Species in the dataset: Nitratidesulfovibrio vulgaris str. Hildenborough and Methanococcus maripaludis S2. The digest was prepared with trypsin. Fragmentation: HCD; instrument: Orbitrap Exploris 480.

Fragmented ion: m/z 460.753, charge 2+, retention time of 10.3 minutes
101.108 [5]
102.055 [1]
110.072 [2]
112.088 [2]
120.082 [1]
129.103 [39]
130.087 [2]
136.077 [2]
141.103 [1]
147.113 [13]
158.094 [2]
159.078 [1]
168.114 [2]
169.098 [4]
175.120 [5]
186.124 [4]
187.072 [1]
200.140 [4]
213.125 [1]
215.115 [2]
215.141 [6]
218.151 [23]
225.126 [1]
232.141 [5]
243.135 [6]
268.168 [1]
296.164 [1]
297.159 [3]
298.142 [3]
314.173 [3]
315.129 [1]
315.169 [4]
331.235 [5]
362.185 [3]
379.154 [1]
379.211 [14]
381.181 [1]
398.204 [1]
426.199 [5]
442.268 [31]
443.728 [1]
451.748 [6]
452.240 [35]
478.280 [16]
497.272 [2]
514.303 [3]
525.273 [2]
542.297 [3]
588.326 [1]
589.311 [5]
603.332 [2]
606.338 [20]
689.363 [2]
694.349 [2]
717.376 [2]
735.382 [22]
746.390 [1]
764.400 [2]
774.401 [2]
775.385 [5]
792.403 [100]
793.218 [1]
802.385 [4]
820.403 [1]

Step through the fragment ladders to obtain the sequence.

Since the precursor at m/z 460.753 has charge 2+, its neutral mass is 919.491 Da.

With water plus a proton (19.018) as the starting point, the y ladder from the C-terminus reads:
y1 175.120: +156.102 = R
y2 232.141: +57.021 = G
y3 379.211: +147.070 = F
y4 478.280: +99.069 = V
y5 606.338: +128.058 = Q
y6 735.382: +129.044 = E
y7 792.403: +57.021 = G
From the last y ion to the whole peptide (MH+): 128.10 = K

b-ion ladder, read starting at the N-terminus, from a single proton (1.007):
b2 186.124: +185.117 = a gap (could be G + K, in either order)
b3 315.169: +129.045 = E
b5 542.297: +227.128 = a gap (could be A + R, or L/I + N, or Q + V, in either order)
b6 689.363: +147.066 = F
b7 746.390: +57.027 = G
Delta mass, final b ion to full peptide (MH+ minus water): 156.10 = R

With a calculated mass of 919.488 Da, KGEQVFGR is the matched peptide.

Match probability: 99%
Annotation: 792.403 [y7], 452.240 [prec-NH3^2], 735.382 [y6], 606.338 [y5], 478.280 [y4], 379.211 [y3], 451.748 [prec-H2O^2], 589.311 [y5-NH3], 175.120 [y1], 101.108 [a1], 426.199 [b4-NH3], 775.385 [y7-NH3], 232.141 [y2], 186.124 [b2], 169.098 [b2-NH3], 315.169 [b3], 542.297 [b5], 514.303 [a5], 297.159 [b3-H2O], 298.142 [b3-NH3], 362.185 [y3-NH3], 717.376 [y6-H2O], 774.401 [y7-H2O], 689.363 [b6], 158.094 [y1-NH3], 215.115 [y2-NH3], 112.088 [imm. R-NH3], 168.114 [b2-H2O], 525.273 [b5-NH3], 315.129 [internal GEQ], 120.082 [imm. F], 746.390 [b7], 187.072 [internal GE], 159.078 [internal GE-CO], 102.055 [imm. E]